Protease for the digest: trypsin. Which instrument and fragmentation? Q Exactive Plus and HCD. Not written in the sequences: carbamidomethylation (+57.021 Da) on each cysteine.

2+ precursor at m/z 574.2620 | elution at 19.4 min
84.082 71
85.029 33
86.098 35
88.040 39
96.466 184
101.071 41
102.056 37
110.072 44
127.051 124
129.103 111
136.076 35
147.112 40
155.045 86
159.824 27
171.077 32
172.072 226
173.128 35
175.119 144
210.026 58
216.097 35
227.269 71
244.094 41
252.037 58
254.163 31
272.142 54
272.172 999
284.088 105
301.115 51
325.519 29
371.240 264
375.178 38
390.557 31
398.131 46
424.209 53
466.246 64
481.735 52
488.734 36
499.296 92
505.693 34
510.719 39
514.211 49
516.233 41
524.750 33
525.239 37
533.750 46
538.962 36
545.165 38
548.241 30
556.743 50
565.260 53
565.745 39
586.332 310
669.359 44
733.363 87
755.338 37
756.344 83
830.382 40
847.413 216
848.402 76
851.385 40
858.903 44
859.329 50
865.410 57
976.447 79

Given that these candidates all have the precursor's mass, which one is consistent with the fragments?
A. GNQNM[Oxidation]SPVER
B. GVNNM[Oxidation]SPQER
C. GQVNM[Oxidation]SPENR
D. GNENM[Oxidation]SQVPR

(D)

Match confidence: 0.99
Peak labels:
| m/z | ion |
|---|---|
| 101.071 | imm. Q |
| 102.056 | imm. E |
| 155.045 | b2-NH3 |
| 172.072 | b2 |
| 175.119 | y1 |
| 216.097 | int SQ |
| 244.094 | int NE |
| 254.163 | y2-H2O |
| 272.172 | y2 |
| 284.088 | b3-NH3 |
| 301.115 | b3 |
| 371.240 | y3 |
| 398.131 | b4-NH3 |
| 424.209 | y7^2 |
| 488.734 | y8^2 |
| 499.296 | y4 |
| 545.165 | b5-NH3 |
| 565.260 | p-H2O^2 |
| 565.745 | p-NH3^2 |
| 586.332 | y5 |
| 733.363 | y6 |
| 830.382 | y7-NH3 |
| 847.413 | y7 |
| 859.329 | b8-NH3 |
| 976.447 | y8 |